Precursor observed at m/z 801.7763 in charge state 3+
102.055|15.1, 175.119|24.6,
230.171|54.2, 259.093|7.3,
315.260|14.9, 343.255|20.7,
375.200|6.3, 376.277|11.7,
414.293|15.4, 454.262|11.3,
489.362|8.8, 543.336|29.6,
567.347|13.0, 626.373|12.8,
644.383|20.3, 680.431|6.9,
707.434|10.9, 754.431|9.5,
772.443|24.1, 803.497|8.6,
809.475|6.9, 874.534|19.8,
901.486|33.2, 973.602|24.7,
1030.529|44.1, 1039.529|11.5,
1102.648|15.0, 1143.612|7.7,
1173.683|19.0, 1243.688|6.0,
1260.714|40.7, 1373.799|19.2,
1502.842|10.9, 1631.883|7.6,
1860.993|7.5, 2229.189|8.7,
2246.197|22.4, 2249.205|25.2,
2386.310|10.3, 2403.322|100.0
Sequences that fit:
1. (tmt)-LAETQEEISAEVAAK(tmt)AER - 0.99
Cleavages seen: 15 of 17; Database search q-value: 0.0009; From protein: Putative RNA-binding protein Luc7-like 2 (LUC7L2, Q9Y383); Location: 108-125; Organism: Homo sapiens; Precursor neutral mass: 2402.307 Da
Matched peaks: 175.12 y_1+; 375.20 y_3+; 803.50 y_5+; 874.53 y_6+; 973.60 y_7+; 1102.65 y_8+; 1173.68 y_9+; 1260.71 y_10+; 1373.80 y_11+; 1502.84 y_12+; 1631.88 y_13+; 1860.99 y_15+; 343.26 b_1+; 414.29 b_2+; 543.34 b_3+; 644.38 b_4+; 772.44 b_5+; 901.49 b_6+; 1030.53 b_7+; 1143.61 b_8+; 2229.19 b_17+; 1243.69 y_10-NH3+; 626.37 b_4-H2O+; 754.43 b_5-H2O+; 315.26 a_1+; 2403.32 prec+; 259.09 internal EE; 102.06 E immonium; 230.17 intact tag

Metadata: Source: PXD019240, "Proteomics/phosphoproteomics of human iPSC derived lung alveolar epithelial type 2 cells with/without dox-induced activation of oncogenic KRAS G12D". The sample comes from Homo sapiens. Conditions of this sample: strain: iPSC line with NKX2-1 GFP and SFTPC tdTomato reporters; material: iPSC-derived alveolar epithelial type 2 cells; genotype: doxycycline-inducible KRAS G12D in AAVS1; extract: whole proteome; tmt mix: doxycycline vs vehicle. Proteins were cut into peptides with trypsin. Instrument = Q Exactive HF-X. Where isotope peaks gave a fragment's charge, it was converted to its singly charged m/z.